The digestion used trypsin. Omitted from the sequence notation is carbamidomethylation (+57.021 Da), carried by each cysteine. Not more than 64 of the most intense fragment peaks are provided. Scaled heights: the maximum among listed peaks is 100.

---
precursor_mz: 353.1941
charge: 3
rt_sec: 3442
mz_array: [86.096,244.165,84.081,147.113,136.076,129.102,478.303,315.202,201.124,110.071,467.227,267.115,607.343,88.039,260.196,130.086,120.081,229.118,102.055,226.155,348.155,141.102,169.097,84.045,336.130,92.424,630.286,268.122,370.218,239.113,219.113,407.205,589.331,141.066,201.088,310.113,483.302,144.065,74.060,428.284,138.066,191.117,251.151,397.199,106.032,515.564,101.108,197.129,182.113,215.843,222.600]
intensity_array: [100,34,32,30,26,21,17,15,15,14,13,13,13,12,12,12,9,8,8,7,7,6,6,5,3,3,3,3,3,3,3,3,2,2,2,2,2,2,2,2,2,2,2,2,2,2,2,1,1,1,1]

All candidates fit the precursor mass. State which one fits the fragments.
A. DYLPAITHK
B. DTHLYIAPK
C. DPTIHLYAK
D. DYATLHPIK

The answer is B. Matches (b and y ions) = 2 for A, 7 for B, 2 for C and 3 for D.

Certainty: high
Peak identities: y1 147.113, y1++ 74.060, y2 244.165, y3 315.202, y4 428.284, b4 467.227, b5 630.286, y1-H2O 129.102, y1-NH3 130.086, y2-H2O 226.155, b3-H2O 336.130, a1 88.039, internal AP-CO 141.102, internal AP 169.097, internal TH 239.113, internal HL 251.151, K-NH3 immonium 84.081, L/I immonium 86.096, K immonium 101.108, H immonium 110.071, Y immonium 136.076